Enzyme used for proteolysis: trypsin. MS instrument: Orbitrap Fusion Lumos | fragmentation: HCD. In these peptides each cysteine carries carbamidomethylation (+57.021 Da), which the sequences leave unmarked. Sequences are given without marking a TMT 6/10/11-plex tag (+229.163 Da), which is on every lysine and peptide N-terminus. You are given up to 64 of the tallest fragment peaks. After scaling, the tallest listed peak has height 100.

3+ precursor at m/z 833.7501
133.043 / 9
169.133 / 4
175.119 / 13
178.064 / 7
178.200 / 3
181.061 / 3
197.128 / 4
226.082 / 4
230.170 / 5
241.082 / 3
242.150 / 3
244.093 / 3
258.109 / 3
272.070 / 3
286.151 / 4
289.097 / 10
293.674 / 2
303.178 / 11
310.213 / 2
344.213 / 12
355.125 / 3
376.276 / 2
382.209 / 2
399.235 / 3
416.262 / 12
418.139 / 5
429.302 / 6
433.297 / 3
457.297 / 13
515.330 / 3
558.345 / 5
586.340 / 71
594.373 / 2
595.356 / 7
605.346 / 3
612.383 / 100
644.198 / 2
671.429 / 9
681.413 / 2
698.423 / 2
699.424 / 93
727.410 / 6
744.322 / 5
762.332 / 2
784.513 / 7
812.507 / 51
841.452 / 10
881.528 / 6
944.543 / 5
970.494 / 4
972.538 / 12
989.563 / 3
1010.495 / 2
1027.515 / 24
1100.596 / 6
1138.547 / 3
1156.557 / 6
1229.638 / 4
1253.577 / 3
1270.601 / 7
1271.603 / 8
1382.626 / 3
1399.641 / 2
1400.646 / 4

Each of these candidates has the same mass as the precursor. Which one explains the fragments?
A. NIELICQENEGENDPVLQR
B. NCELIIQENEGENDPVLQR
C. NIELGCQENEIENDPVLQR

The answer is NIELICQENEGENDPVLQR, option A. Number of matched b and y ions: 20 for A, 16 for B and 12 for C.

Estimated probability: 99%
Peak annotations: 133.04 [immonium C(cam)], 169.13 [int(PV-CO)], 175.12 [y1], 197.13 [int(PV)], 226.08 [int(EN-H2O)], 230.17 [intact tag], 242.15 [int(LQ)], 244.09 [int(EN)], 258.11 [int(QE)], 286.15 [y2-NH3], 289.10 [int(CQ)], 303.18 [y2], 310.21 [int(PVL)], 344.21 [b1], 399.24 [y3-NH3], 416.26 [y3], 418.14 [int(CQE)], 429.30 [a2], 457.30 [b2], 515.33 [y4], 558.35 [a3], 586.34 [b3], 595.36 [y5-NH3], 612.38 [y5], 671.43 [a4], 681.41 [b4-H2O], 699.42 [b4], 727.41 [y6], 784.51 [a5], 812.51 [b5], 841.45 [y7], 944.54 [a6], 970.49 [y8], 972.54 [b6], 1010.50 [y9-NH3], 1027.52 [y9], 1100.60 [b7], 1138.55 [y10-H2O], 1156.56 [y10], 1229.64 [b8], 1253.58 [y11-NH3], 1270.60 [y11], 1271.60 [y11 M+1], 1382.63 [y12-NH3], 1399.64 [y12], 1400.65 [y12 M+1]